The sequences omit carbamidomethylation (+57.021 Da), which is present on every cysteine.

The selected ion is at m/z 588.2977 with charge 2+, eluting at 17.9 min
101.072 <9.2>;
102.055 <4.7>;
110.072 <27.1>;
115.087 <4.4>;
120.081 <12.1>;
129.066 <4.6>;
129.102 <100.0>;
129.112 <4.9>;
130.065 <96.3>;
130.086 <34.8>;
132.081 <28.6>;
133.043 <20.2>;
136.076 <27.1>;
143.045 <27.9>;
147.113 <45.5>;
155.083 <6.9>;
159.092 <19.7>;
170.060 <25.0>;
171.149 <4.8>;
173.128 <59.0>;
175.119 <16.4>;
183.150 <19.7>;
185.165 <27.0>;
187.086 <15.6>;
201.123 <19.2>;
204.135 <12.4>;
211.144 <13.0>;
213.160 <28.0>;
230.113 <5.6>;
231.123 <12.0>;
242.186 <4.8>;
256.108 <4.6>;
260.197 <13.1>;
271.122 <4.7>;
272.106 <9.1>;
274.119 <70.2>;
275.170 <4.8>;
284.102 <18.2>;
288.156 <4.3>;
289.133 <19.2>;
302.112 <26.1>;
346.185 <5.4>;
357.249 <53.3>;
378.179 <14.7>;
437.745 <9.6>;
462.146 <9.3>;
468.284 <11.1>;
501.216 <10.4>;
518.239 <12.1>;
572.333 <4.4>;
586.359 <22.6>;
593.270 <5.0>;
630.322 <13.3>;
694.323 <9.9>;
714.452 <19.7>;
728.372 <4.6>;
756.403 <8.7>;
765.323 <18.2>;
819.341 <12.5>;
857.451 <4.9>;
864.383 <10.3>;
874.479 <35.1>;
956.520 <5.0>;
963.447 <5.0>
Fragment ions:
101.072 imm(Q)
129.102 y(1)-H2O
130.086 y(1)-NH3
133.043 imm(C(cam))
147.113 y(1)
159.092 imm(W)
242.186 y(2)-H2O
260.197 y(2)
274.119 a(2)
284.102 b(2)-H2O
302.112 b(2)
357.249 y(3)
437.745 y(7)²⁺
462.146 b(3)
468.284 y(4)-NH3
518.239 int CKTQ
586.359 y(5)
714.452 y(6)
819.341 b(6)
857.451 y(7)-NH3
874.479 y(7)
Candidate sequences:
1. DWCKTQPLK: firm, 99%
Modified residues: only the fixed ones
Chemical formula: C52H82N14O15S
Theoretical neutral mass: 1174.5805 Da
Error: +0.3 ppm
Explained intensity: 45%
Protein's organism: Homo sapiens

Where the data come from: Sampled organism(s): Homo sapiens. The sample: material: fibroblast cells; treatment: interleukin 1-beta; extract: nuclear protein fraction; method: data-dependent LC-MS/MS, Q Exactive, label-free. Proteins were proteolysed with trypsin. MS/MS fragmentation: HCD.